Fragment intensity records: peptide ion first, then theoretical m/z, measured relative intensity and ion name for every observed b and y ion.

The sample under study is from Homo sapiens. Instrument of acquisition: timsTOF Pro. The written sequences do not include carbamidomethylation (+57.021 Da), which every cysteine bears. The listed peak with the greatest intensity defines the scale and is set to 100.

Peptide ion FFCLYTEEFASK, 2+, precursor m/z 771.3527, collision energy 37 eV
455.175 71 b3
568.259 70 b4
710.336 100 y6
811.383 74 y7
974.447 44 y8
1087.531 48 y9
1247.561 83 y10

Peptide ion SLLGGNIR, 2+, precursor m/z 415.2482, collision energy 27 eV
371.229 43 b4
402.246 5 y3
459.267 38 y4
516.289 100 y5
629.373 54 y6

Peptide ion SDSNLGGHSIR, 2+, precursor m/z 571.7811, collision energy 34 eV
203.066 29 b2
290.098 2 b3
375.235 10 y3
512.294 21 y4
569.315 17 y5
626.337 100 y6
739.421 18 y7
768.327 15 b8
853.464 13 y8
940.496 5 y9

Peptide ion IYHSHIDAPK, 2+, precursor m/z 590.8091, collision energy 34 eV
244.166 29 y2
315.203 34 y3
414.214 31 b3
430.230 46 y4
501.246 46 b4
543.314 40 y5
638.305 29 b5
680.373 58 y6
751.389 37 b6
767.405 100 y7
866.416 56 b7
904.464 69 y8
937.453 22 b8